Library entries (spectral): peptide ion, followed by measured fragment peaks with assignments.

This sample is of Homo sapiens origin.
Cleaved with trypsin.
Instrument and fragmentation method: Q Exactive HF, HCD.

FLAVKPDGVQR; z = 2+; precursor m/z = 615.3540
```
120.081/9% (F immonium),
129.102/24%,
143.118/4%,
175.118/14% (y1),
201.086/4%,
228.170/5% (VK internal),
233.164/25% (a2),
261.160/31% (b2),
272.166/4%,
332.197/47% (b3),
336.180/3% (y6++),
391.709/4% (y7-NH3++),
400.224/12% (y7++),
403.270/10% (a4),
404.267/2%,
431.262/3% (b4),
440.216/3%,
446.275/3%,
449.759/3% (y8++),
459.267/25% (y4),
460.262/3%,
485.277/17% (y9++),
541.820/9% (y10++),
542.314/4%,
543.324/13%,
574.289/3% (y5),
597.351/12%,
598.339/11%,
654.323/4% (y6-NH3),
670.992/3%,
671.346/100% (y6),
685.403/4%,
799.441/38% (y7),
869.348/3%,
898.511/17% (y8),
940.380/3%,
958.397/3%,
969.547/31% (y9),
1069.425/4%,
1087.436/6%
```
Reliability: very high

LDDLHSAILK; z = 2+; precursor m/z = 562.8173
```
127.087/40%,
129.102/37% (y1-H2O),
130.086/30% (y1-NH3),
136.076/50%,
147.113/75% (y1),
159.092/28%,
169.134/25%,
175.119/26%,
190.123/48%,
201.124/29% (a2),
219.117/51%,
229.120/28% (b2),
260.198/42% (y2),
299.105/38%,
316.131/34%,
321.165/84%,
344.147/72% (b3),
364.201/29%,
391.253/36% (y7++),
392.196/28%,
433.193/46%,
448.767/23% (y8++),
498.241/39%,
506.281/75% (y9++),
522.307/23%,
531.355/52% (y5),
545.241/52%,
553.818/26% (parent-H2O++),
594.296/32% (b5),
668.415/69% (y6),
708.395/31%,
709.394/37%,
752.367/69% (b7),
821.425/61%,
837.441/71%,
838.441/100%,
865.451/84% (b8),
896.528/42% (y8),
978.537/24% (b9),
1011.561/40% (y9)
```
Reliability: very high